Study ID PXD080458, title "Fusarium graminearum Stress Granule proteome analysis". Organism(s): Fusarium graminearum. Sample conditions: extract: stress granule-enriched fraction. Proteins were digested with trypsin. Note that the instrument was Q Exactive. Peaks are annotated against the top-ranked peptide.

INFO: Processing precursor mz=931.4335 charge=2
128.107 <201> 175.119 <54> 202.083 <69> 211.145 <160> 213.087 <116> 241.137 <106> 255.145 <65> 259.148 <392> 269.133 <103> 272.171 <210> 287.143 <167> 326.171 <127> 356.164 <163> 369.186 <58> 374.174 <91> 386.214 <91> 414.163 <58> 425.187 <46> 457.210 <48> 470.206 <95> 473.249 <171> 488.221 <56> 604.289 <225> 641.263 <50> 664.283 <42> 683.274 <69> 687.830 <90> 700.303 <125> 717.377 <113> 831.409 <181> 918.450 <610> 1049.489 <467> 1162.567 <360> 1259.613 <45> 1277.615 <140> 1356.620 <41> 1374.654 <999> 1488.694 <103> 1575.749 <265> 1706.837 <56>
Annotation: y1 +R = 175.119, y2 +P = 272.171, y3 +N = 386.214, y4 +S = 473.249, y5 +M = 604.289, y6 +L = 717.377, y7 +N = 831.409, y8 +S = 918.450, y9 +M = 1049.489, y10 +L = 1162.567, y11 +D = 1277.615, y12 +P = 1374.654, y12(2+) = 687.830, y13 +N = 1488.694, y14 +S = 1575.749, b2 +(+26)-LM(ox) = 287.143, b3 +S = 374.174, b4 +N = 488.221, b6 +PD = 700.303, y2-NH3 = 255.145, y3-NH3 = 369.186, y12-H2O = 1356.620, b2-H2O = 269.133, b3-H2O = 356.164, b4-H2O = 470.206, b6-NH3 = 683.274, a2 = 259.148, int(SN) = 202.083, int(PD) = 213.087, int(PDL) = 326.171, int(SNPD) = 414.163, int(PDLM) = 457.210
Possible identities:
1. (+26)-LM(ox)SNPDLMSNLMSNPR: 85%
Mods: an acetaldehyde adduct on the N-terminus and oxidation on M2
Precursor mass error: -0.4 ppm
Backbone bonds with an ion: 14 of 15
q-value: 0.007
Order not shown by the fragments: L1-M2